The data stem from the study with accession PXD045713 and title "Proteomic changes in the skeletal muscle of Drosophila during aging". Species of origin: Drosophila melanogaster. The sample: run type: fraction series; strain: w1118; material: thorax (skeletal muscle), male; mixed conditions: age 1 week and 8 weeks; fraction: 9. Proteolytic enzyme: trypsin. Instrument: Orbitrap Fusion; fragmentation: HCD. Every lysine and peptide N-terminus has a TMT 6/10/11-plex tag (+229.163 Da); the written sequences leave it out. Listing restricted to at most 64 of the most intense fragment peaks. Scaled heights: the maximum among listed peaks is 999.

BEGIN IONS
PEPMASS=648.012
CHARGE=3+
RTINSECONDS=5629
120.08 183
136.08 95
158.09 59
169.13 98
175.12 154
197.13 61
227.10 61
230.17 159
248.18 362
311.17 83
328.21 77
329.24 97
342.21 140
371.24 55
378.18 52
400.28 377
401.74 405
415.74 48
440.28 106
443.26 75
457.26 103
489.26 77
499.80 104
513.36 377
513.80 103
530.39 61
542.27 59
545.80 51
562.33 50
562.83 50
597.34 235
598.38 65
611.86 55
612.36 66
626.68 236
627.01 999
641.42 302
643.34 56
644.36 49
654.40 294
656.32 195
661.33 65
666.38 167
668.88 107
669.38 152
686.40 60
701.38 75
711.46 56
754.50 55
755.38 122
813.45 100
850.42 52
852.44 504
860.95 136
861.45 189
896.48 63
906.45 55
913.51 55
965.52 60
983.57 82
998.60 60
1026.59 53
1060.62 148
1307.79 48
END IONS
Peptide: ARPEFM[Oxidation]LPVNFYGR (confidence 99%)
Chemical formula: C87[13C]4H137N22[15N]O22S
Intensity explained: 31%
Bond coverage: 8 of 13
Observed mass: 1941.014 Da
Order not shown by the fragments: A1-E4, F11-G13
Fragment ions:
- Imm-F, 120.08
- Imm-Y, 136.08
- y1-NH3+, 158.09
- y1+, 175.12
- whole tag, 230.17
- int PVN, 311.17
- b4++, 342.21
- y3-NH3+, 378.18
- b5++, 415.74
- b2-NH3+, 440.28
- b6++, 489.26
- y4+, 542.27
- b7++, 545.80
- p-CH4SO+++, 626.68
- y5+, 656.32
- b4-NH3+, 666.38
- y6+, 755.38
- b5-NH3+, 813.45
- y7+, 852.44
- b6-CH4SO+, 913.51
- y8+, 965.52
- b7-CH4SO+, 1026.59